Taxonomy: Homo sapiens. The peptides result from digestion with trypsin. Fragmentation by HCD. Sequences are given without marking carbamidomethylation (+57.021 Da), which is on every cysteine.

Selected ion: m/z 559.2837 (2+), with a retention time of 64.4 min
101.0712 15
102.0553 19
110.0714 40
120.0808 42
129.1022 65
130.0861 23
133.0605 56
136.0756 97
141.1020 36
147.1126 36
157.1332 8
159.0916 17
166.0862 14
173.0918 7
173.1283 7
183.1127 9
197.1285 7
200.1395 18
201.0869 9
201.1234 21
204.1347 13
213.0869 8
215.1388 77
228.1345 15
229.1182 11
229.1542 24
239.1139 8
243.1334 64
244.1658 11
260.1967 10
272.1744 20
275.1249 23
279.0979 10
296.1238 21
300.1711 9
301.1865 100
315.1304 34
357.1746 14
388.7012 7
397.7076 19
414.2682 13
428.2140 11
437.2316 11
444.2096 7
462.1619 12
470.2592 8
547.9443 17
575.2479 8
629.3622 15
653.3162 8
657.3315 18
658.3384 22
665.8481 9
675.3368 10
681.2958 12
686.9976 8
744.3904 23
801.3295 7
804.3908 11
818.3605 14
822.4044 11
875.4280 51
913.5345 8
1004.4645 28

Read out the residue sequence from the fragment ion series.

Converting the precursor at m/z 559.2837 (2+) to neutral mass gives 1116.553 Da.

Reading from the C-terminal end, the y series starts at water plus a proton (19.018):
y1 147.1126: +128.0948 = K
y2 204.1347: +57.0221 = G
y3 301.1865: +97.0518 = P
y4 414.2682: +113.0817 = L/I
y6 629.3622: +215.0940 = maybe N + T, or Q + S; order not shown
y7 744.3904: +115.0282 = D
y8 875.4280: +131.0376 = M
y9 1004.4645: +129.0365 = E
Going from the last y ion to the whole peptide (MH+): 113.10 = L/I

Together the steps give LEMD[215.0940]LPGK, with each open stretch written as its mass. Leu and Ile weigh the same, so both are written L.

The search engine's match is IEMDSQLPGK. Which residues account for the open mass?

215.0940 Da is SQ, whose residues add up to 215.091.
The whole peptide comes to 1116.549 Da, against 1116.553 measured.

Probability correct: 90%
Peak identities: Imm-Q 101.0712; Imm-E 102.0553; y1-H2O 129.1022; y1-NH3 130.0861; y1 147.1126; y2 204.1347; a2 215.1388; b2 243.1334; y3 301.1865; y4 414.2682; int DSQL 444.2096; int MDSQ 462.1619; y6 629.3622; y7 744.3904; y8 875.4280; y9 1004.4645